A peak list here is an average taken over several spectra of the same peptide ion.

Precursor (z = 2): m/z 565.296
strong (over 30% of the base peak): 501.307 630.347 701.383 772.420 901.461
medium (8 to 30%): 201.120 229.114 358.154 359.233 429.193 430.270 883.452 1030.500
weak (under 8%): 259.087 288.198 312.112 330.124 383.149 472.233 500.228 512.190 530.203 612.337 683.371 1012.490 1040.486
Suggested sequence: VEEAAEAAALR - 0.99
PTMs: none; Calculated mass: 1128.5775 Da; Intensity explained: 98%; Backbone bonds with an ion: 9 of 10; Order taken from the database: L10-R11
Labelled peaks: 288.20 (y2) | 359.23 (y3) | 430.27 (y4) | 501.31 (y5) | 630.35 (y6) | 701.38 (y7) | 772.42 (y8) | 901.46 (y9) | 1030.50 (y10) | 229.11 (b2) | 358.15 (b3) | 429.19 (b4) | 500.23 (b5) | 612.34 (y6-H2O) | 683.37 (y7-H2O) | 883.45 (y9-H2O) | 1012.49 (y10-H2O) | 201.12 (a2) | 472.23 (a5) | 259.09 (int EE) | 312.11 (int EEA-H2O) | 330.12 (int EEA)

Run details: This sample is of Zea mays origin. Precursors were fragmented using CID.